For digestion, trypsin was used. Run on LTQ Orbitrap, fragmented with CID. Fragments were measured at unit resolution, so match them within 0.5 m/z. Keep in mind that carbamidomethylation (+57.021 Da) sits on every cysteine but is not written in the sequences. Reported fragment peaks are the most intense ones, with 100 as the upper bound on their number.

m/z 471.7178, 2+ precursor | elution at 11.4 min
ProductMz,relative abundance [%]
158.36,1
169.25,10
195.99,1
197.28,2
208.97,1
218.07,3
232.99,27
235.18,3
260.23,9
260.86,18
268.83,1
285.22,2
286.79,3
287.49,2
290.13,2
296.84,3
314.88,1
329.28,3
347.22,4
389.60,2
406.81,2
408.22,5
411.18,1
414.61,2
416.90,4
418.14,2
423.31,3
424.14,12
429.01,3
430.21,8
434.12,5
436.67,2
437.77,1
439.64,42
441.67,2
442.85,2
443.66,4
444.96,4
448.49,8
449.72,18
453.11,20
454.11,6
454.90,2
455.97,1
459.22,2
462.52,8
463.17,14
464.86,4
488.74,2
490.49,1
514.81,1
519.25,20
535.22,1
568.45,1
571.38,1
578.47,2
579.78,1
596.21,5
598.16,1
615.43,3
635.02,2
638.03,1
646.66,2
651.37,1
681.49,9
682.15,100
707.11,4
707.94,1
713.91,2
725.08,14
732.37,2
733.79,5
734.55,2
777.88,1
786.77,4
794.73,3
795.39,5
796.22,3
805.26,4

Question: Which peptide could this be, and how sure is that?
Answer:
  M[+15.9949]IYGDEAK, 0.99

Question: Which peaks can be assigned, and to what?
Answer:
218.07	y2
232.99	a2
260.23	y5++
260.86	b2
347.22	y3
424.14	b3
453.11	a4
519.25	y5
596.21	b5
682.15	y6
707.11	b6-H2O
707.94	b6-H2O 13C
725.08	b6
795.39	y7